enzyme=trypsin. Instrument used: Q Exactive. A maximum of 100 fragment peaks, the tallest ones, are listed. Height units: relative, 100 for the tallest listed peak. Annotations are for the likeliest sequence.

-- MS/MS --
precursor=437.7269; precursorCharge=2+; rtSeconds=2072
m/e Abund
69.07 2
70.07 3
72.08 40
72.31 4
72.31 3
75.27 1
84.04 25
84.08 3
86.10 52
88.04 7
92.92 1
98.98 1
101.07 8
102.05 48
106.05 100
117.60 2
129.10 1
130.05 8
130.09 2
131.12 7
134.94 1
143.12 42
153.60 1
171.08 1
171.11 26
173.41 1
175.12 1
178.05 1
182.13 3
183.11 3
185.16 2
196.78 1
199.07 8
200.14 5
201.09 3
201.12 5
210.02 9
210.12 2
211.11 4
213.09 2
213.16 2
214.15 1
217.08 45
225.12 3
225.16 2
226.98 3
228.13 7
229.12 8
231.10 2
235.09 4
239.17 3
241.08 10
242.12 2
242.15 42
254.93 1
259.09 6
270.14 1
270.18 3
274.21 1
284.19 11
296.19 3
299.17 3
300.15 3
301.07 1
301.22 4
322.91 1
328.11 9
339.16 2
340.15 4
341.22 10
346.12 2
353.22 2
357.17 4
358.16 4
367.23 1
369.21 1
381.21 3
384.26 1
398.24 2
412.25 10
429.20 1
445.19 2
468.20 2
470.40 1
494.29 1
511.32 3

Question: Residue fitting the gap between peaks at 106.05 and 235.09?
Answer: A residue mass of 129.04, that of glutamate (E), matches the observed gap of 129.04.

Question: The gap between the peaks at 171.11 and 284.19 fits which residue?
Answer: They sit 113.08 apart, and that matches leucine or isoleucine (L/I) (residue mass 113.08).

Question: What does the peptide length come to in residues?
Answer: 8 amino acid residues.

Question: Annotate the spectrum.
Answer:
106.05	y1
235.09	y2
171.11	b2
284.19	b3
412.25	b4
511.32	b5
88.04	y1-H2O
217.08	y2-H2O
346.12	y3-H2O
445.19	y4-H2O
494.29	b5-NH3
143.12	a2
384.26	a4
185.16	internal VI-CO
200.14	internal QV-CO
201.12	internal VE-CO
211.11	internal VE-H2O
213.16	internal VI
214.15	internal IQ-CO
228.13	internal QV
229.12	internal VE
231.10	internal EE-CO
241.08	internal EE-H2O
242.15	internal IQ
259.09	internal EE
339.16	internal QVE-H2O
340.15	internal VEE-H2O
341.22	internal VIQ
357.17	internal QVE
358.16	internal VEE
72.08	V immonium
84.04	E-H2O immonium
86.10	L/I immonium
101.07	Q immonium
102.05	E immonium

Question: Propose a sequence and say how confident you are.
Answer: AVIQVEES
Assignment confidence: fairly confident
Lower-ranked matches: nothing close

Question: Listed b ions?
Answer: b2, b3, b4 and b5.

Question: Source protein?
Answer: Large ribosomal subunit protein bL32 (rpmF, A0A0K2G7Z2), residues 54 to 61.

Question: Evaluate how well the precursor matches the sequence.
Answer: Calculation gives m/z 437.7295, hence an error of -5.8 ppm.